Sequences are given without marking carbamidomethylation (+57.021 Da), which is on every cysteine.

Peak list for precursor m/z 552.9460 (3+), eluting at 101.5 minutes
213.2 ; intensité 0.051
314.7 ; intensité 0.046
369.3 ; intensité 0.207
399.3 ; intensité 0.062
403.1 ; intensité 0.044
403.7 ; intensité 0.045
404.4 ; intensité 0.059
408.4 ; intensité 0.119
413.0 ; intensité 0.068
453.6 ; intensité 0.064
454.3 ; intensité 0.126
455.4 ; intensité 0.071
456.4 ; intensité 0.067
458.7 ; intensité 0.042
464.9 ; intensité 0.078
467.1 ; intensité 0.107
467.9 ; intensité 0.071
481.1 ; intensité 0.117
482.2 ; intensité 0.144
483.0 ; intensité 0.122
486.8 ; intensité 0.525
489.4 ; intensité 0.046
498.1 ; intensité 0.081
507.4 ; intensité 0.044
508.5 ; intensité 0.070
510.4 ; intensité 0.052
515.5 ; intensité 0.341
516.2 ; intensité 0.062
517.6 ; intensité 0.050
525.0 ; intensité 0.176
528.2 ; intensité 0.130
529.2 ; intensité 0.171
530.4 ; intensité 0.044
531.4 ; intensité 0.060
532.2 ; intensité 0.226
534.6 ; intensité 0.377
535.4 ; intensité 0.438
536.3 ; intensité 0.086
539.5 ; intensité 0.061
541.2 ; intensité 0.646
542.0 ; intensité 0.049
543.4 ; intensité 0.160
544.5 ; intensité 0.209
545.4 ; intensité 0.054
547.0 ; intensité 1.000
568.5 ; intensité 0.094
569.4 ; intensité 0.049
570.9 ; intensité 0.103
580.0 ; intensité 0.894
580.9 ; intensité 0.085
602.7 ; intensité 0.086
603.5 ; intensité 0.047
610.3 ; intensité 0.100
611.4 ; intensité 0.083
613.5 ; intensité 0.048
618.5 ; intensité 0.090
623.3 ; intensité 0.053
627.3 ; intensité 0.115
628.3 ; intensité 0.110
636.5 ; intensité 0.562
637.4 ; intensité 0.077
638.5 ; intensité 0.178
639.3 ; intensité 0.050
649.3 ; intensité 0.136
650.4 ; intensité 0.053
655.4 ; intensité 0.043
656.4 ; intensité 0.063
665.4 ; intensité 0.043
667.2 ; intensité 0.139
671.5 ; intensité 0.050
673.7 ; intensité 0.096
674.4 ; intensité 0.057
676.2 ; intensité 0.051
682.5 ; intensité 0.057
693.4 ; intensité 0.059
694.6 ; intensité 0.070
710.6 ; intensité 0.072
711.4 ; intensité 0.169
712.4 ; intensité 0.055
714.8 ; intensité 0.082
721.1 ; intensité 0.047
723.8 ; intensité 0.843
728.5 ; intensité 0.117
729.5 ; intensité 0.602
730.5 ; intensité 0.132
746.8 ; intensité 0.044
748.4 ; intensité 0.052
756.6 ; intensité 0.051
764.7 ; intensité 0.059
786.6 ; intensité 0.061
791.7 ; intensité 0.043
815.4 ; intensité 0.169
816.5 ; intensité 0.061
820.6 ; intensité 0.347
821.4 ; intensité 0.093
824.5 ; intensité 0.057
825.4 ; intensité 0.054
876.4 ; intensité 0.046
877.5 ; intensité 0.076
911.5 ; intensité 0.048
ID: QAWLETLSTVEDHK (almost certain)
Modifications: none | Elemental formula: C73H113N19O25 | Precursor error: +0.4 ppm | Backbone bonds with an ion: 8 of 13 | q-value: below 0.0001 | Order taken from the database: Q1-A2, T6-L7, E11-K14
Ions assigned: 528.2 (y4) | 627.3 (y5) | 728.5 (y6) | 815.4 (y7) | 408.4 (y7 2+) | 515.5 (y9 2+) | 580.0 (y10 2+) | 636.5 (y11 2+) | 729.5 (y12 2+) | 486.8 (y12 3+) | 482.2 (b4-NH3) | 610.3 (b5-H2O or y5-NH3) | 711.4 (b6-H2O or y6-NH3) | 547.0 (parent-H2O 3+) | 816.5 (y7 isotope)

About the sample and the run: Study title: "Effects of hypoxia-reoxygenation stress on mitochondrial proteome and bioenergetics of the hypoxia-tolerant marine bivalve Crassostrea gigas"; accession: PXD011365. The material is from Magallana gigas. The sample: material: gill mitochondria; extract: phosphoprotein-enriched mitochondrial proteins. Peptides were produced with trypsin as the protease. The technique used to fragment the peptides was CID. Fragment m/z values are accurate only to about 0.5.